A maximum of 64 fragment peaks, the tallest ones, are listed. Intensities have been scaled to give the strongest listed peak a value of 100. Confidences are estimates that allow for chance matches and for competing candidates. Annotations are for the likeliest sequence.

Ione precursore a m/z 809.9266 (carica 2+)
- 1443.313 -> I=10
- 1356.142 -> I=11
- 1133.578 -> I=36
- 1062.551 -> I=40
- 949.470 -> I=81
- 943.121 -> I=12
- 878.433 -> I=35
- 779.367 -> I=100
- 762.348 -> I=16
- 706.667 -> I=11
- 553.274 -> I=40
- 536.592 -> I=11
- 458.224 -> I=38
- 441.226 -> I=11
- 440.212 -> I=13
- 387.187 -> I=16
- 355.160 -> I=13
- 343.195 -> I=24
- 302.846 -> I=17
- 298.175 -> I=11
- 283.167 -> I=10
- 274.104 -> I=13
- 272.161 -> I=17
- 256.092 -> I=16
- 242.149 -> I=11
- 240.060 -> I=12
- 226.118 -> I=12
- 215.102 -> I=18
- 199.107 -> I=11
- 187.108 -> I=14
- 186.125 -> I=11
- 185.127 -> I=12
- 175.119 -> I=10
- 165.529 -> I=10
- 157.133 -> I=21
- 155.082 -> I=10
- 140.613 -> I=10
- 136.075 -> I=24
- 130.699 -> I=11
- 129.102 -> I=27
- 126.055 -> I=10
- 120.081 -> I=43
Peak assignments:
- 779.367: y7
- 949.470: y9
- 553.274: y5
- 1062.551: y10
- 1133.578: y11
- 878.433: y8
- 136.075: imm(Y)
- 343.195: int(TGIA)
- 157.133: int(IA-CO)
- 215.102: b2
- 272.161: int(TGI)
- 762.348: y7-NH3
- 256.092: int(DTG-H2O)
- 387.187: int(DTGI)
- 187.108: a2
- 355.160: b4-H2O
- 274.104: int(DTG)
- 185.127: int(IA)
- 242.149: int(GIA)
- 175.119: y1
Potential peptides:
  VDTGIAIAVPEGTYGR (0.50)
  VDTGLAIAVPEGTYGR (0.50)
I/L variants: identical fragment masses.

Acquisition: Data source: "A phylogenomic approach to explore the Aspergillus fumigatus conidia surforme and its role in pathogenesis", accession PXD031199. Digest: trypsin. MS used: Q Exactive HF.